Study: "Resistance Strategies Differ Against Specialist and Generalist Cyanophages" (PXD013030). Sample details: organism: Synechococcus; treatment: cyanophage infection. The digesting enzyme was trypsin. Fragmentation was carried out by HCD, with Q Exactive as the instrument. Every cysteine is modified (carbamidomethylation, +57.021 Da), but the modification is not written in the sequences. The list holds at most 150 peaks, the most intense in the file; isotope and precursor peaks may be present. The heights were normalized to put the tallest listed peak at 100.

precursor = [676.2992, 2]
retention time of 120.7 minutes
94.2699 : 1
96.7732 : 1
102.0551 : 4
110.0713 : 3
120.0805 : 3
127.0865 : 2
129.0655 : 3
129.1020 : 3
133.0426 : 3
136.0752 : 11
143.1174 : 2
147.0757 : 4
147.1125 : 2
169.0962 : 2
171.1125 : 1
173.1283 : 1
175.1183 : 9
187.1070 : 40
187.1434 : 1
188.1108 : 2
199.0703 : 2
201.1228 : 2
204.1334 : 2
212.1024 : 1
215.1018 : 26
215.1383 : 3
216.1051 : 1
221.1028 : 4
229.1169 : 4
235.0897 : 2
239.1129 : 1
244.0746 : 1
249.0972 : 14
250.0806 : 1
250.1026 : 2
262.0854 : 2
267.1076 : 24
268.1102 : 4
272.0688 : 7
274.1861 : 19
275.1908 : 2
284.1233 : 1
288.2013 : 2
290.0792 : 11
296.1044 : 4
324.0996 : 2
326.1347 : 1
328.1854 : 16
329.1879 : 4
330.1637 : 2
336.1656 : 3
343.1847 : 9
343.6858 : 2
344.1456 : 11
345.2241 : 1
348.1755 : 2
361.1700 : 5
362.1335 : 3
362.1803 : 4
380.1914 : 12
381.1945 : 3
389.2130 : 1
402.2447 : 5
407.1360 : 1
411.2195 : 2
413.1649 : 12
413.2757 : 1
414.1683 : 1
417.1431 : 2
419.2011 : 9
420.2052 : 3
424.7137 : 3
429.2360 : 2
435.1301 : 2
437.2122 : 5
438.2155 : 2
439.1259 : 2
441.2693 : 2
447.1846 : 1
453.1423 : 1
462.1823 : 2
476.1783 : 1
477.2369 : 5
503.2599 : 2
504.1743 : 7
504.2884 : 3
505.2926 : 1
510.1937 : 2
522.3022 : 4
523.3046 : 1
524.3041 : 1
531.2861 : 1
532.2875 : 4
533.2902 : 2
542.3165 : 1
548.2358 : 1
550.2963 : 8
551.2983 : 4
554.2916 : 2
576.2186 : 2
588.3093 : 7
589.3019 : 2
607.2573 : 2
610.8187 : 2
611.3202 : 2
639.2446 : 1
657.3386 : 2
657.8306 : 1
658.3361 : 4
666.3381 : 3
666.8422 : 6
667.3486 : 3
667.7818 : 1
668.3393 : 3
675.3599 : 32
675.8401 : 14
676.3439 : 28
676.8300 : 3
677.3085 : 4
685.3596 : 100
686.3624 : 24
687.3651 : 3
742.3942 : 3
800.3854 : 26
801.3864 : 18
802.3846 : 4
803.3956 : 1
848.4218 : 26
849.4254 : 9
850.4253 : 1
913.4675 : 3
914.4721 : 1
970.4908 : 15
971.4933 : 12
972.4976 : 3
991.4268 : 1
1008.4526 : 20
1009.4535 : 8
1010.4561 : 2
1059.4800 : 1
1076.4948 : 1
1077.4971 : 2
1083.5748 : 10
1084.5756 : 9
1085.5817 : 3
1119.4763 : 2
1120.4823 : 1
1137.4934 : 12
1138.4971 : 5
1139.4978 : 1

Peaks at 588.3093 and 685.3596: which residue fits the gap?
Spacing 97.0503 -> proline (P), residue mass 97.0528.

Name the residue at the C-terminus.
Arginine (R).

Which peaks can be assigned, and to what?
175.1183 is y1 +R | 288.2013 is y2 +L | 402.2447 is y3 +N | 531.2861 is y4 +E | 588.3093 is y5 +G | 685.3596 is y6 +P | 343.1847 is y6(2+) | 848.4218 is y7 +Y | 424.7137 is y7(2+) | 1008.4526 is y8 +C | 1137.4934 is y9 +E | 215.1018 is b2 +DV | 344.1456 is b3 +E | 504.1743 is b4 +C | 668.3393 is y6-NH3 | 991.4268 is y8-NH3 | 1119.4763 is y9-H2O | 326.1347 is b3-H2O | 187.1070 is a2 | 476.1783 is a4 | 667.7818 is p-NH3(2+) | 201.1228 is internal VE-CO | 229.1169 is internal VE | 262.0854 is internal EC-CO | 272.0688 is internal EC-H2O | 284.1233 is internal PGE | 290.0792 is internal EC | 296.1044 is internal CY-CO | 324.0996 is internal CY | 435.1301 is internal ECY-H2O | 447.1846 is internal YPGE | 453.1423 is internal ECY | 102.0551 is Imm-E | 133.0426 is Imm-C(cam) | 136.0752 is Imm-Y | 188.1108 is a2 iso1 | 216.1051 is b2 iso1 | 343.6858 is y6(2+) iso1 | 686.3624 is y6 iso1 | 687.3651 is y6 iso2 | 849.4254 is y7 iso1 | 850.4253 is y7 iso2 | 1009.4535 is y8 iso1 | 1010.4561 is y8 iso2 | 1120.4823 is y9-H2O iso1 | 1138.4971 is y9 iso1 | 1139.4978 is y9 iso2

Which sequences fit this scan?
DVECYPGENLR
Confidence: very high, 99%
Looks chimeric with: EHLGLPNAEDVR [z=2] - 267.1076 is b2 | 274.1861 is y2 | 380.1914 is b3 | 389.2130 is y3 | 437.2122 is b4 | 550.2963 is b5 | 800.3854 is y7 | 913.4675 is y8 | 970.4908 is y9 | 1076.4948 is b10 | 1083.5748 is y10